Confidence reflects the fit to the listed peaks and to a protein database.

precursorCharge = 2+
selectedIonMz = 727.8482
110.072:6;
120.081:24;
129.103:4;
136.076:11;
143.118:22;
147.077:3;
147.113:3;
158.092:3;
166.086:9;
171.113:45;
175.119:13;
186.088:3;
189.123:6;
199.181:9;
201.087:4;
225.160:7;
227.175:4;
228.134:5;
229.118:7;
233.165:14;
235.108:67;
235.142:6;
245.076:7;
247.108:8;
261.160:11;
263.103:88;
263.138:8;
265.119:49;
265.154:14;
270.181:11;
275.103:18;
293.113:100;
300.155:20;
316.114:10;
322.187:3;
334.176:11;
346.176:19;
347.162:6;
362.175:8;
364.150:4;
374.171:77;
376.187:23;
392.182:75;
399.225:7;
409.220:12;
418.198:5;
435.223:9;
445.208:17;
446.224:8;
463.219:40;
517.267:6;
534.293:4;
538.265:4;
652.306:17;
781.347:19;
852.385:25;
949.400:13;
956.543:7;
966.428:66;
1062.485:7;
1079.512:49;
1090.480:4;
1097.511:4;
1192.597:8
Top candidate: DFIINAENESFR
Confidence in the match: almost certain
Chemical formula: C64H95N17O22; Error: -1.3 ppm; Share of listed intensity explained: 38%; Bond coverage: 10 of 11; Precursor neutral mass: 1453.682 Da; Residues the ladder does not order: D1-F2
Assigned peaks:
- 263.103: b2+
- 235.108: a2+
- 966.428: y8+
- 1079.512: y9+
- 852.385: y7+
- 120.081: F immonium
- 376.187: b3+
- 781.347: y6+
- 652.306: y5+
- 949.400: y8-NH3+
- 175.119: y1+
- 409.220: y3+
- 1192.597: y10+
- 1062.485: y9-NH3+
- 538.265: y4+
- 364.150: int ESF
- 158.092: y1-NH3+
- 322.187: y2+

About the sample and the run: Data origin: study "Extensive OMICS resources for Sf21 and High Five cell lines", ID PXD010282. The study's record names Spodoptera frugiperda and Trichoplusia ni. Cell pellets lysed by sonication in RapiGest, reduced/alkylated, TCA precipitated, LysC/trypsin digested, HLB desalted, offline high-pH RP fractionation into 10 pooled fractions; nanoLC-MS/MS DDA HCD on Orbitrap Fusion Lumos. The proteins had been digested by trypsin. Fragments with a clear isotope pattern were recalculated as singly charged ions.